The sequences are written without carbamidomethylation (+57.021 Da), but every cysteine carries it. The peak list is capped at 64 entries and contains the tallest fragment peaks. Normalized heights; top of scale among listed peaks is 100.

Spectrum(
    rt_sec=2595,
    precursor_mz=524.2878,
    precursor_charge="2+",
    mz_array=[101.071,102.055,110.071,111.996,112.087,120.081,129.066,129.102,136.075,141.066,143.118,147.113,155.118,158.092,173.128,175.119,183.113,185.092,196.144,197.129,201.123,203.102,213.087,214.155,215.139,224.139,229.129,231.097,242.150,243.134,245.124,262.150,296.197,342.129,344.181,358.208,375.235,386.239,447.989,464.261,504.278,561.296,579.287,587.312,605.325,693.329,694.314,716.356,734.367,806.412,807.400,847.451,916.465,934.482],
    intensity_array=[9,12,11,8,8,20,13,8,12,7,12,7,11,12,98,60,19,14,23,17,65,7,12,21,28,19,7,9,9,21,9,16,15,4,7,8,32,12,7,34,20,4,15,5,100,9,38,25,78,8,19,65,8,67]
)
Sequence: LSLETELSR - 0.99
Cleavages seen: 8 of 8
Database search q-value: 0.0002
Protein's organism: Synechococcus elongatus
Residues the ladder does not order: none
Matched peaks:
imm(E)	102.055
imm(R-NH3)	112.087
y1-NH3	158.092
a2	173.128
y1	175.119
b2-H2O	183.113
b2	201.123
int. ET-CO	203.102
int. ET-H2O	213.087
int. LE-CO	215.139
int. ET	231.097
int. LE	243.134
y2-NH3	245.124
y2	262.150
b3-H2O	296.197
int. LET	344.181
y3-NH3	358.208
y3	375.235
y4	504.278
y5-H2O	587.312
y5	605.325
y6-H2O	716.356
y6	734.367
y7	847.451
y8-H2O	916.465
y8	934.482
Another precursor seems to contribute: QLINDFAAR (2+), giving b2 242.150, y4 464.261, y5 579.287, y6 693.329, y7 806.412

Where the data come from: Sample source (organism): Synechococcus elongatus PCC 7942 = FACHB-805. Sample conditions: strain: PCC 7942; material: isolated thylakoid membranes; genotype: wild type; medium: BG11; treatment: growth light (40 µmol photons m-2 s-1); time: 14 days. Peptides were produced with trypsin as the protease. Measurements were performed with Q Exactive as the instrument.